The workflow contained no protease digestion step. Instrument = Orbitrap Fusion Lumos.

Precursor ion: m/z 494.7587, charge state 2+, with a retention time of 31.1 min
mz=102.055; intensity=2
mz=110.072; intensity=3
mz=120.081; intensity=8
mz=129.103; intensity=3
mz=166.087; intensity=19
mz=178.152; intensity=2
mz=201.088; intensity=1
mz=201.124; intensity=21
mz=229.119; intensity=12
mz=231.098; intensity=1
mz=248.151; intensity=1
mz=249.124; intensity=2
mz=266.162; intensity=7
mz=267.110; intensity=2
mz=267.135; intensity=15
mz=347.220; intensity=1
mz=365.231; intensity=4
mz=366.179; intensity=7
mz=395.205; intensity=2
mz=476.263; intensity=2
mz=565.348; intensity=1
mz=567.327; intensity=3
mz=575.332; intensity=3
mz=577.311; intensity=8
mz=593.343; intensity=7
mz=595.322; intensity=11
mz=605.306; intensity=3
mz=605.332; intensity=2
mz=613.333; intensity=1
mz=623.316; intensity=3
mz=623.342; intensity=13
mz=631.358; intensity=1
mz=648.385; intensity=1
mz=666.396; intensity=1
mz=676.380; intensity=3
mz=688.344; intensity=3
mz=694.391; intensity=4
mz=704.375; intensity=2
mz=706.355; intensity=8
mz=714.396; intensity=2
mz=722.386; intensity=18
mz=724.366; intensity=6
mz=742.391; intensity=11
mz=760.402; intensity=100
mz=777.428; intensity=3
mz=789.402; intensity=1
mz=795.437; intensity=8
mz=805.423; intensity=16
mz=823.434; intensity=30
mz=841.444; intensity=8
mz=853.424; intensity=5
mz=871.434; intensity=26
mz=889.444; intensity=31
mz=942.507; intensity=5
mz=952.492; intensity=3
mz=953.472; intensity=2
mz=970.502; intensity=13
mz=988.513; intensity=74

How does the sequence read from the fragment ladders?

The precursor ion at m/z 494.7587 carries charge 2+, so its neutral mass is 987.503 Da.

Stepping through the y ions from the C-terminus, beginning from water plus a proton (19.018):
y1 166.087: +147.069 = F
y2 267.135: +101.048 = T
y 623.342: +356.207 = an unread stretch
y 760.402: +137.060 = H
y 889.444: +129.042 = E
What remains between the final y ion and the whole peptide (MH+)? 99.07 = V

The b ions, taken from the N-terminus, build up from a proton (1.007):
b2 229.119: +228.112 = possibly D + L/I, or E + V, or M + P
b3 366.179: +137.060 = H
b5 593.343: +227.164 = possibly K + V
b6 722.386: +129.043 = E
b7 823.434: +101.048 = T
From the end of the b ladder to the whole peptide (MH+, less water): 147.07 = F

Putting the steps together: VEH{227.164}ETF. This is not a full sequence.

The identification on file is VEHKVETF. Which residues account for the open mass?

227.164 Da is KV, whose residues add up to 227.163.
Calculated mass 987.503 Da; observed 987.503 Da.

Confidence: firm, 99%
Interpreted peaks: 102.055 is imm. E; 110.072 is imm. H; 120.081 is imm. F; 166.087 is y1; 201.124 is a2; 229.119 is b2; 231.098 is internal ET; 249.124 is y2-H2O; 266.162 is internal HK; 267.110 is internal EH; 267.135 is y2; 365.231 is internal HKV; 366.179 is b3; 395.205 is internal EHK; 476.263 is b4-H2O; 565.348 is a5; 575.332 is b5-H2O; 593.343 is b5; 605.332 is y5-H2O; 623.342 is y5; 694.391 is a6; 704.375 is b6-H2O; 722.386 is b6; 742.391 is y6-H2O; 760.402 is y6; 795.437 is a7; 805.423 is b7-H2O; 823.434 is b7; 871.434 is y7-H2O; 889.444 is y7; 988.513 is parent